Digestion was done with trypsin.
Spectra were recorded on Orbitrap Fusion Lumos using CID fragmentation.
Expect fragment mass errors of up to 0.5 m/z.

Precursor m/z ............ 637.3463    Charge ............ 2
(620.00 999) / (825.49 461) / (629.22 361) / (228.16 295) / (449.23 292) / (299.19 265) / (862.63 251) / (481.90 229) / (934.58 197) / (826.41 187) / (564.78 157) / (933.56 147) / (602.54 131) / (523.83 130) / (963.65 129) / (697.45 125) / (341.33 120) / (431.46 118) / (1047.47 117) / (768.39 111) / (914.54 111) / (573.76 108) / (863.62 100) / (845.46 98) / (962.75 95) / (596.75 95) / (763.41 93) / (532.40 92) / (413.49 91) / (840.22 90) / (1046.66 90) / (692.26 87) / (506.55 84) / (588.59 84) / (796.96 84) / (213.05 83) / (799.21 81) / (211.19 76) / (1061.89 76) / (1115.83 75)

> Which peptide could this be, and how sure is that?
VIVHGAAEHQGR, 99%

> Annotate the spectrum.
m/z 213.05: b2
m/z 413.49: y8²⁺
m/z 431.46: b4-H2O
m/z 449.23: b4
m/z 481.90: y9²⁺
m/z 506.55: b5
m/z 629.22: p-NH3²⁺
m/z 697.45: y6
m/z 768.39: y7
m/z 825.49: y8
m/z 826.41: y8 M+1
m/z 914.54: b9
m/z 962.75: y9

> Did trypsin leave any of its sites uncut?
There are none.